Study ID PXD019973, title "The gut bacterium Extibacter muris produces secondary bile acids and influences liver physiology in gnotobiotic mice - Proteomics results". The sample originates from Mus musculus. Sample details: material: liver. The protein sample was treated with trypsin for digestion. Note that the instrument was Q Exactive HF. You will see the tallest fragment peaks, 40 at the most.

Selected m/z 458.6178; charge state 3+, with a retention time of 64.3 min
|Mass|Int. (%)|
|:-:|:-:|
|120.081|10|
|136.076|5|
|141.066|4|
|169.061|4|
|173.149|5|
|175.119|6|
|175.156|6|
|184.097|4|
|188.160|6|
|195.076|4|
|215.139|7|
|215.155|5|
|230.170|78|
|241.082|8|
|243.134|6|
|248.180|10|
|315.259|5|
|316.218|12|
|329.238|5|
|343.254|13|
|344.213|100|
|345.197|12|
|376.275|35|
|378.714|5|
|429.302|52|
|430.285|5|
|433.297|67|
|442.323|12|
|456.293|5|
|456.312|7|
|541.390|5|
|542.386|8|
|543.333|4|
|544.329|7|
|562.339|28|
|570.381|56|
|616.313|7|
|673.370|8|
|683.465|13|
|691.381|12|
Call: (+229.16)-NIILEEGK(+229.16)
How sure: confident, 99%
Close rivals: -
Mods: a TMT 6/10/11-plex tag on the N-terminus and a TMT 6/10/11-plex tag on K8
Calculated monoisotopic mass: 1372.8332 Da
Explained intensity: 75%
Bond coverage: 6 of 7
Source protein: Cofilin-1 (Cfl1, P18760)
Position in protein: 46-53
Measured neutral mass: 1372.832 Da
Residues whose order the peaks leave open: none
Annotation: 376.275 -> y1, 433.297 -> y2, 562.339 -> y3, 691.381 -> y4, 344.213 -> b1, 570.381 -> b3, 683.465 -> b4, 544.329 -> y3-H2O, 673.370 -> y4-H2O, 316.218 -> a1, 429.302 -> a2, 542.386 -> a3, 215.139 -> internal LE-CO, 243.134 -> internal LE, 230.170 -> cleaved tag